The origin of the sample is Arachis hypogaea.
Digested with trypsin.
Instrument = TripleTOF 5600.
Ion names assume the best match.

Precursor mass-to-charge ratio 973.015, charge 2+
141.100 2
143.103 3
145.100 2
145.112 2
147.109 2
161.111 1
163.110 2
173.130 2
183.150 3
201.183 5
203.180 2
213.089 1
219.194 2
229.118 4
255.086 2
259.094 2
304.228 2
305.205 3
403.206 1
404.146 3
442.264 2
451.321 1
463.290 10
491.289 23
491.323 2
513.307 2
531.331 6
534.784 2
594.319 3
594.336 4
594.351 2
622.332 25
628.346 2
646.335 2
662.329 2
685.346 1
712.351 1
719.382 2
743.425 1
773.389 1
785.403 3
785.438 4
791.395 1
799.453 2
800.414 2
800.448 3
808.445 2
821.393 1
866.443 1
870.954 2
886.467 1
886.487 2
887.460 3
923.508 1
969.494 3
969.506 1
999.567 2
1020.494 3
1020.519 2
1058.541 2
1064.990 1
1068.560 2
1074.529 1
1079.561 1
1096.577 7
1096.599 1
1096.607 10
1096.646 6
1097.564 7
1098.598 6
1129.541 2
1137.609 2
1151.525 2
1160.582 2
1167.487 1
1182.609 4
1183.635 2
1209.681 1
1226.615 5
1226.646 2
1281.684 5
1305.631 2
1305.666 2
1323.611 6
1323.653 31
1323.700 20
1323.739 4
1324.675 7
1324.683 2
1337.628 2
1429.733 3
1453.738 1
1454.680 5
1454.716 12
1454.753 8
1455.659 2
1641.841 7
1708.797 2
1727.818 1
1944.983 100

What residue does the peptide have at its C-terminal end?
Tryptophan (W).

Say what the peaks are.
785.438 y6 | 1058.541 y9 | 1226.615 y11 | 1323.653 y12 | 662.329 y12^2 | 1454.716 y13 | 491.289 b1 | 622.332 b2 | 719.382 b3 | 887.460 b5 | 1160.582 b8 | 1429.733 b10 | 1641.841 b12 | 870.954 b13^2 | 1305.666 y12-H2O | 463.290 a1 | 594.336 a2 | 1944.983 p

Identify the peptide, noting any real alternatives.
(+304.21)-WMPPASGELRPDVW (prob. 0.99)